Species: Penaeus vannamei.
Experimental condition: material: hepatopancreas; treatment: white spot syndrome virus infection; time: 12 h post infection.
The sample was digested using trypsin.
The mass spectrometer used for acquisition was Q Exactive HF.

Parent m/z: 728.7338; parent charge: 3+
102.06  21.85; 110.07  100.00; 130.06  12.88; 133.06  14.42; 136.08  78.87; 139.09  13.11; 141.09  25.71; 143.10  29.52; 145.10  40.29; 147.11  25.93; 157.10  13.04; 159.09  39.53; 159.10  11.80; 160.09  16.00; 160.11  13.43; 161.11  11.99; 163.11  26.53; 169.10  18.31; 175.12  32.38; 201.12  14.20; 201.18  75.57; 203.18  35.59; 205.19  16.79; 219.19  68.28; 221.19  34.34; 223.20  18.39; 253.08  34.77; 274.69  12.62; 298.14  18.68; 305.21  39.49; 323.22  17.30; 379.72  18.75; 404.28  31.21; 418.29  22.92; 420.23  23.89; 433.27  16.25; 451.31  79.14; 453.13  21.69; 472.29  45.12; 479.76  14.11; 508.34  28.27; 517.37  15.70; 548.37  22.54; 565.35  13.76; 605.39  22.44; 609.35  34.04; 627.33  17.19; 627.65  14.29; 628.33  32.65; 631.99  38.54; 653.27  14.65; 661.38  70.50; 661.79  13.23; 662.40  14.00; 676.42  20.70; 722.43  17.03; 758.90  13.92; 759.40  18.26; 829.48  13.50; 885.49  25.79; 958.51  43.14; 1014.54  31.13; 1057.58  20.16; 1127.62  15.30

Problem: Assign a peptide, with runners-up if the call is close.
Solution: (itraq8)-QLDPAEVIEYIHPVTR (99%)

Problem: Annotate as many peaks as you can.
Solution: 175.12 y1, 472.29 y4, 609.35 y5, 722.43 y6, 885.49 y7, 1014.54 y8, 1127.62 y9, 433.27 b1, 661.38 b3, 829.48 b5, 958.51 b6, 1057.58 b7, 298.14 int PAE, 102.06 immonium E, 110.07 immonium H, 136.08 immonium Y

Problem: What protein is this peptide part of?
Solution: Putative tumor suppressor p53-binding protein 1 isoform X1 (C7M84_013237, A0A3R7QIL8), residues 584 to 599.

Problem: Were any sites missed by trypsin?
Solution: It has none.

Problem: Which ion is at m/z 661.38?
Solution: m/z: 661.38 | Ion: b3 | Description: the first 3 residues (QLD), charge 1+